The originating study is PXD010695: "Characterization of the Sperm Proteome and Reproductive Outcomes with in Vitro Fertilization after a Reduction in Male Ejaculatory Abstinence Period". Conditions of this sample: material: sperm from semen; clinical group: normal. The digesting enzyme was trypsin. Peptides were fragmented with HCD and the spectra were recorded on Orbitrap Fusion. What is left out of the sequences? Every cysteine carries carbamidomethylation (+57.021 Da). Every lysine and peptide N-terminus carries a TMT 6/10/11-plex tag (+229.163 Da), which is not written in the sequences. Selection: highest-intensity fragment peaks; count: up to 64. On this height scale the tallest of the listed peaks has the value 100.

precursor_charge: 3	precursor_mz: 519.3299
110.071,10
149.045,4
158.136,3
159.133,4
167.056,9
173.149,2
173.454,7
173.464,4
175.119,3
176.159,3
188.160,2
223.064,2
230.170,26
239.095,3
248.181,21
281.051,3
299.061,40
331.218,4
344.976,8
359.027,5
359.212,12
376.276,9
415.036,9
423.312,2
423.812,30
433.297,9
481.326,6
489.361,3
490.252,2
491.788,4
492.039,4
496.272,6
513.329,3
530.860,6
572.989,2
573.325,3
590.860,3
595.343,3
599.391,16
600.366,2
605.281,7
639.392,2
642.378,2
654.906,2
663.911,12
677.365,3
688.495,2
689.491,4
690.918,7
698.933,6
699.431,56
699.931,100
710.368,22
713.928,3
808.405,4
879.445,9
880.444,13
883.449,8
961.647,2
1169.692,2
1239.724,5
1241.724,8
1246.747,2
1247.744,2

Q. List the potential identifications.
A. EHVDKLK
Confidence: 99%
Not ruled out: none close

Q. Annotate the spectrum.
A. 376.276 is y1 +K; 489.361 is y2 +L; 423.812 is y3++ +K; 961.647 is y4 +D; 481.326 is y4++; 530.860 is y5++ +V; 599.391 is y6++ +H; 359.212 is b1 +E; 496.272 is b2 +H; 595.343 is b3 +V; 710.368 is b4 +D; 590.860 is b6++ +KL; 331.218 is a1; 513.329 is prec-H2O+++; 110.071 is imm. H; 230.170 is whole tag

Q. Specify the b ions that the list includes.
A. b1, b2, b3, b4 and b6.

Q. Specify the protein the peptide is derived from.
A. Cytoplasmic dynein 1 light intermediate chain 1 (DYNC1LI1, Q9Y6G9), residues 171 to 177.